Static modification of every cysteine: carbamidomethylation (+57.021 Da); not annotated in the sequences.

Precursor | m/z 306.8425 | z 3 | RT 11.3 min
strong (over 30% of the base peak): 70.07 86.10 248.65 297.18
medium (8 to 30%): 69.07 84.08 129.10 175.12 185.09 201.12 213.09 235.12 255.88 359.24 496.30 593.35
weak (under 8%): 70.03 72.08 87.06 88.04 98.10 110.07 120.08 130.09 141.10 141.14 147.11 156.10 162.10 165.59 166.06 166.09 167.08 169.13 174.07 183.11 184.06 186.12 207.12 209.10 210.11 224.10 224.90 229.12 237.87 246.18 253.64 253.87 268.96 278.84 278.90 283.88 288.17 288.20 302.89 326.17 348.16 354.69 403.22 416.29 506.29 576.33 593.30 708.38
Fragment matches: y1 175.12 | y2 288.20 | y3 359.24 | y4 496.30 | y4^2 248.65 | y5 593.35 | y5^2 297.18 | y6 708.38 | y6^2 354.69 | y7^2 403.22 | b3 326.17 | PD-CO internal 185.09 | PH-CO internal 207.12 | HA internal 209.10 | PD internal 213.09 | PH internal 235.12 | Imm-P 70.07 | Imm-L/I 86.10 | Imm-D 88.04 | Imm-H 110.07
Leading candidate: IPDPHALR
Probability: 99%
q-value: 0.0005
From protein: Oxaloacetate tautomerase FAHD1, mitochondrial (Fahd1, Q8R0F8)
Species: Mus musculus
Measured neutral mass: 917.506 Da
Order not shown by the fragments: none

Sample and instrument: The specimen is from Mus musculus. Recorded for this sample: genotype: wild type; treatment: anti-MCCA antibody pull-down. Digestion was done with trypsin. Run on Q Exactive, fragmented with HCD.